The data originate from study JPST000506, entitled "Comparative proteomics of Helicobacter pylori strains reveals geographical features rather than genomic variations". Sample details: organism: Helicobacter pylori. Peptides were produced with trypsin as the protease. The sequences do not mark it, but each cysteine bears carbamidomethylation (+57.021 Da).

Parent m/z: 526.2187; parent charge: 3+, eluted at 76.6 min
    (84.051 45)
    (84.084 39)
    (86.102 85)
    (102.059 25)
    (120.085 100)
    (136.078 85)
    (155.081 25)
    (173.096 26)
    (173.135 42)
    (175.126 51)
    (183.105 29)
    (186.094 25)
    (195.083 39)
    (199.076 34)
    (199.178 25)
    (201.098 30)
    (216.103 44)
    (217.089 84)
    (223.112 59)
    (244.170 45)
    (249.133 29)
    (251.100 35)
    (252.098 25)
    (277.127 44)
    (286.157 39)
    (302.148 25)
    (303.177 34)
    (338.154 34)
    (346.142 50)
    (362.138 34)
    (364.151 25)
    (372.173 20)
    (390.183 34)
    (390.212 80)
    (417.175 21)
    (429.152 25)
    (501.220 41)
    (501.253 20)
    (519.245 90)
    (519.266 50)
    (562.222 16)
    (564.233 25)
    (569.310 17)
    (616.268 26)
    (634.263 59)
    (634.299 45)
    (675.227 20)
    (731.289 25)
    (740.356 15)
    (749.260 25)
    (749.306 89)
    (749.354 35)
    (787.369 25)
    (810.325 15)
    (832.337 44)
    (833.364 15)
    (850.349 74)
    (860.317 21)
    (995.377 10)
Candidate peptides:
#1 EAFESYTDDESQR [confident]
Molecular formula: C65H93N17O29; Cleavages seen: 6 of 12; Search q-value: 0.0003
Annotated peaks:
    (84.051 45) unassigned
    (84.084 39) unassigned
    (86.102 85) unassigned
    (102.059 25) unassigned
    (120.085 100) unassigned
    (136.078 85) imm Y
    (155.081 25) unassigned
    (173.096 26) unassigned
    (173.135 42) unassigned
    (175.126 51) unassigned
    (183.105 29) unassigned
    (186.094 25) unassigned
    (195.083 39) unassigned
    (199.076 34) unassigned
    (199.178 25) unassigned
    (201.098 30) unassigned
    (216.103 44) unassigned
    (217.089 84) unassigned
    (223.112 59) unassigned
    (244.170 45) unassigned
    (249.133 29) unassigned
    (251.100 35) unassigned
    (252.098 25) unassigned
    (277.127 44) unassigned
    (286.157 39) y2-NH3
    (302.148 25) unassigned
    (303.177 34) y2
    (338.154 34) unassigned
    (346.142 50) internal FES-H2O
    (362.138 34) unassigned
    (364.151 25) internal FES
    (372.173 20) unassigned
    (390.183 34) unassigned
    (390.212 80) y3
    (417.175 21) y7-NH3++
    (429.152 25) unassigned
    (501.220 41) unassigned
    (501.253 20) unassigned
    (519.245 90) y4
    (519.266 50) unassigned
    (562.222 16) unassigned
    (564.233 25) b5
    (569.310 17) unassigned
    (616.268 26) y5-H2O
    (634.263 59) unassigned
    (634.299 45) unassigned
    (675.227 20) unassigned
    (731.289 25) y6-H2O
    (740.356 15) unassigned
    (749.260 25) unassigned
    (749.306 89) y6
    (749.354 35) unassigned
    (787.369 25) unassigned
    (810.325 15) b7-H2O
    (832.337 44) y7-H2O
    (833.364 15) unassigned
    (850.349 74) y7
    (860.317 21) unassigned
    (995.377 10) unassigned